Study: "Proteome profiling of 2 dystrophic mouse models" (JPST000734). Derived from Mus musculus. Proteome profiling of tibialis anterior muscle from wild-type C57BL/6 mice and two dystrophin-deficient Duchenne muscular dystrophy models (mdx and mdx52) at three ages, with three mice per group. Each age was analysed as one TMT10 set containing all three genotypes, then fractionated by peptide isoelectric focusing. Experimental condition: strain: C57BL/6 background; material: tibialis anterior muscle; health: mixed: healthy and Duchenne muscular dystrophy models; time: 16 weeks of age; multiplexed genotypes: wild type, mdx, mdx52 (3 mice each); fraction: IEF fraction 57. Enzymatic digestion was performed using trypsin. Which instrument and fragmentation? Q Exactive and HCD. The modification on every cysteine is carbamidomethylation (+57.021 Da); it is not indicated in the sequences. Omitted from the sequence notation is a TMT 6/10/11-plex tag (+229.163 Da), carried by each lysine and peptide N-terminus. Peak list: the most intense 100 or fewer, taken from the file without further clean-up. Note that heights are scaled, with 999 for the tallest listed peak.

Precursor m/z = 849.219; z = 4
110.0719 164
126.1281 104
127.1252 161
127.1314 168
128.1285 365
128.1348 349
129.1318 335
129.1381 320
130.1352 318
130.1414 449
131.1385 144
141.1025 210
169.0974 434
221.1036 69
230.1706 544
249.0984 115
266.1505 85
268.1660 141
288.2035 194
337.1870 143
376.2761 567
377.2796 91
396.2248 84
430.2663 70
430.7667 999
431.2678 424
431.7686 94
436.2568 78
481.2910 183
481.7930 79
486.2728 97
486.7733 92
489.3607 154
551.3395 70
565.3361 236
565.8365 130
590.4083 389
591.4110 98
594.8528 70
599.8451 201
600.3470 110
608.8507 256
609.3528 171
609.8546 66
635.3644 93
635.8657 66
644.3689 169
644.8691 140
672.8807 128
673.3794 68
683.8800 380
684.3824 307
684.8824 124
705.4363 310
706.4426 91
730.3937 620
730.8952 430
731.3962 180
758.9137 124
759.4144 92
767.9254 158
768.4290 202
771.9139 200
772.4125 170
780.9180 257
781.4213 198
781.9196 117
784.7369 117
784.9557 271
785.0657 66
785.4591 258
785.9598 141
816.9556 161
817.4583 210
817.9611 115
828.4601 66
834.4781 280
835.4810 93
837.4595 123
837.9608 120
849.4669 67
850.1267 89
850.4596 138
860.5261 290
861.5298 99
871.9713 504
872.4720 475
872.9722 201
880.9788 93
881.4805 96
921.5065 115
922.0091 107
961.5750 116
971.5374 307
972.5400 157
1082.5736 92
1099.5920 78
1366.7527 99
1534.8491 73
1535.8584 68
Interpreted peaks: 110.07 = imm. H | 126.13 = tag reporter | 127.13 = tag reporter | 127.13 = tag reporter | 128.13 = tag reporter | 128.13 = tag reporter | 129.13 = tag reporter | 129.14 = tag reporter | 130.14 = tag reporter | 130.14 = tag reporter | 131.14 = tag reporter | 141.10 = int. PA-28 | 169.10 = int. PA | 230.17 = intact tag | 266.15 = int. PAP | 268.17 = int. VPA | 337.19 = int. PAPA | 376.28 = y1 | 377.28 = y1 iso1 | 396.22 = int. PAVQ | 430.77 = b4^2 | 431.27 = b4^2 iso1 | 431.77 = b4^2 iso2 | 436.26 = int. PAPAV | 481.29 = b5^2 | 481.79 = b5^2 iso1 | 486.27 = y6^2 | 486.77 = y6^2 iso1 | 489.36 = y2 | 565.34 = b7^2 | 565.84 = b7^2 iso1 | 590.41 = y3 | 591.41 = y3 iso1 | 608.85 = b8^2 | 609.35 = b8^2 iso1 | 609.85 = b8^2 iso2 | 644.37 = b9^2 | 644.87 = b9^2 iso1 | 672.88 = b10^2 | 673.38 = b10^2 iso1 | 683.88 = y10^2 | 684.38 = y10^2 iso1 | 684.88 = y10^2 iso2 | 705.44 = y4 | 706.44 = y4 iso1 | 730.39 = b11^2 | 730.90 = b11^2 iso1 | 731.40 = b11^2 iso2 | 758.91 = y12-18^2 | 759.41 = y12-18^2 iso1 | 767.93 = y12^2 | 768.43 = y12^2 iso1 | 771.91 = b12-18^2 | 772.41 = b12-18^2 iso1 | 780.92 = b12^2 | 781.42 = b12^2 iso1 | 781.92 = b12^2 iso2 | 817.46 = y13^2 | 817.96 = y13^2 iso1 | 828.46 = b13-18^2 | 834.48 = y5 | 835.48 = y5 iso1 | 837.46 = b13^2 | 837.96 = b13^2 iso1 | 860.53 = b4 | 861.53 = b4 iso1 | 871.97 = b14-18^2 | 872.47 = b14-18^2 iso1 | 872.97 = b14-18^2 iso2 | 880.98 = b14^2 | 881.48 = b14^2 iso1 | 921.51 = b15-18^2 | 922.01 = b15-18^2 iso1 | 961.58 = b5 | 971.54 = y6 | 972.54 = y6 iso1 | 1082.57 = y7-17 | 1099.59 = y7 | 1366.75 = y10 | 1534.85 = y12 | 1535.86 = y12 iso1
Sequences that fit:
1) TKGDTPASAGDTLSVPAPAVQHEDTIK [0.99]
Formula: C139[13C]12H248N35[15N]3O49 | Theoretical neutral mass: 3392.8396 Da | Backbone bonds with an ion: 19 of 26 | Source protein: MICOS complex subunit MIC60 (Immt, E9PVS5) | Species: Mus musculus